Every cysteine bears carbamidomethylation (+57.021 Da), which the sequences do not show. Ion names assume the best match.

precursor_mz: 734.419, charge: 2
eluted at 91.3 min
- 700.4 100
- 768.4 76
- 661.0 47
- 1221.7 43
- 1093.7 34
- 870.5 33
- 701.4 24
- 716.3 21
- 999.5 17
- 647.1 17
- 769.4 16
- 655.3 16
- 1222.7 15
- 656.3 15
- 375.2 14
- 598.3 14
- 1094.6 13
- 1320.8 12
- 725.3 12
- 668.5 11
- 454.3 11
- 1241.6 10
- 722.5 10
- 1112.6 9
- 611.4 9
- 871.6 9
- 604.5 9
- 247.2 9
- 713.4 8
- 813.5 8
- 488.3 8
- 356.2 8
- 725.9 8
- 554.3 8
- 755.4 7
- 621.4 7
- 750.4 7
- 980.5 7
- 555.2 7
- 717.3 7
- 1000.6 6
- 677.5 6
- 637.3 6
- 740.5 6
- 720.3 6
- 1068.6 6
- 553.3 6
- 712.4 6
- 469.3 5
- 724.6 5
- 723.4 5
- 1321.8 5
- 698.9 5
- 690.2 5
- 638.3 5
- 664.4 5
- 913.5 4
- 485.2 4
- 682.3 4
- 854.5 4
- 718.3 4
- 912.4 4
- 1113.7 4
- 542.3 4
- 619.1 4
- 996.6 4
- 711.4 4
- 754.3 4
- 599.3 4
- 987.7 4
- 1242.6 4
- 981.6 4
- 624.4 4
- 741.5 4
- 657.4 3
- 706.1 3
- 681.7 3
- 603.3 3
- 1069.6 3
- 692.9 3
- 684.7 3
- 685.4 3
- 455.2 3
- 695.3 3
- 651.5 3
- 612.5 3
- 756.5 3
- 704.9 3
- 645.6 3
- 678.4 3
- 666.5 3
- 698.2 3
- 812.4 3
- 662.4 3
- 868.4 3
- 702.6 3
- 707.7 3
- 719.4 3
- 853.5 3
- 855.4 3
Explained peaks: y2 at 247.2, b3 at 356.2, y3 at 375.2, b4 at 469.3, y4 at 488.3, b5 at 598.3, b5 M+1 at 599.3, y5 at 603.3, b11++ at 611.4, b6-H2O at 637.3, b6 at 655.3, b12++ at 661.0, y6-H2O at 682.3, y6 at 700.4, y6 M+1 at 701.4, p-H2O++ at 725.3, a7 at 740.5, b7-H2O at 750.4, b7 at 768.4, b7 M+1 at 769.4, y7 at 813.5, y8-NH3 at 853.5, y8 at 870.5, y8 M+1 at 871.6, b9 at 980.5, y9 at 999.5, y9 M+1 at 1000.6, b10 at 1093.7, y10 at 1112.6, y10 M+1 at 1113.7, b11 at 1221.7, b11 M+1 at 1222.7, y11 at 1241.6, y11 M+1 at 1242.6, b12 at 1320.8, b12 M+1 at 1321.8
Leading candidate: ILEIEGLPDLKVE
Estimated confidence: firm, 99%
PTMs: none
Theoretical neutral mass: 1466.8232 Da
Explained intensity: 64%
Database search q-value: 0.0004
Protein: Aconitate hydratase B (acnB, P36683)
Location: 578-590
Protein's organism: Escherichia coli
Peptide ends: one end was not made by the enzyme
Order not fixed by the main ion series: none

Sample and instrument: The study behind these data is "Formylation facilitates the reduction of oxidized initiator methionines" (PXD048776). The sample under study is from Escherichia coli. Sample conditions: method: C18 nanoLC, Orbitrap Fusion Lumos, positive mode, DDA CID. Proteins were subjected to digestion with trypsin. Precursor fragmentation: CID. Fragment tolerance: 0.5 m/z.